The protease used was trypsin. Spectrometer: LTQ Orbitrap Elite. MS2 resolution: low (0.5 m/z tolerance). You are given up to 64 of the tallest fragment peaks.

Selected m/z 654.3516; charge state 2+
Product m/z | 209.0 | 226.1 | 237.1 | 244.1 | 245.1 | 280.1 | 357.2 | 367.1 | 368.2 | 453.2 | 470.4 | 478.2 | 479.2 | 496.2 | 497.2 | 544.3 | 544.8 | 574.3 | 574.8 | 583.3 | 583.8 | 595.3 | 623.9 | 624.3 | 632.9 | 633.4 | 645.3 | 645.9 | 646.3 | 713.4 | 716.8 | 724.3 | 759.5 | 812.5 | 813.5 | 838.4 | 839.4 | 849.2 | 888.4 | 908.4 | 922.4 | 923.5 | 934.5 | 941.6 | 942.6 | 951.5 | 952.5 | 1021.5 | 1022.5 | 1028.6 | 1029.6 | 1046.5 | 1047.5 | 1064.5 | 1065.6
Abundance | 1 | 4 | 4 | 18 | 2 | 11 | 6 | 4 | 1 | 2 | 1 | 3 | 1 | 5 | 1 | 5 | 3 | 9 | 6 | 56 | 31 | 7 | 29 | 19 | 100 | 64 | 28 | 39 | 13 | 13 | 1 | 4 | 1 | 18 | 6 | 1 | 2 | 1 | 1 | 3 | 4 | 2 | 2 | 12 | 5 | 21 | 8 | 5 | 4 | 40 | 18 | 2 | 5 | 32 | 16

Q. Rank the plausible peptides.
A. [Carbamyl]-VHSEVENILPK
P(correct): 0.90
Not ruled out: none in contention

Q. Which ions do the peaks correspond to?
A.
583.3  y10 2+
1028.6  y9
1064.5  b9
645.3  precursor-H2O 2+
951.5  b8
1029.6  y9 isotope
244.1  y2
812.5  y7
1065.6  b9 isotope
713.4  y6
941.6  y8
280.1  b2
574.3  y10-H2O 2+
952.5  b8 isotope
595.3  b5
357.2  y3
813.5  y7 isotope
496.2  b4
942.6  y8 isotope
1047.5  b9-NH3
724.3  b6
367.1  b3
226.1  y2-H2O
478.2  b4-H2O
1046.5  b9-H2O
934.5  b8-NH3
497.2  b4 isotope
470.4  y4
368.2  b3 isotope
838.4  b7

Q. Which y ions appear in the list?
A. y2, y3, y4, y6, y7, y8, y9 and y10.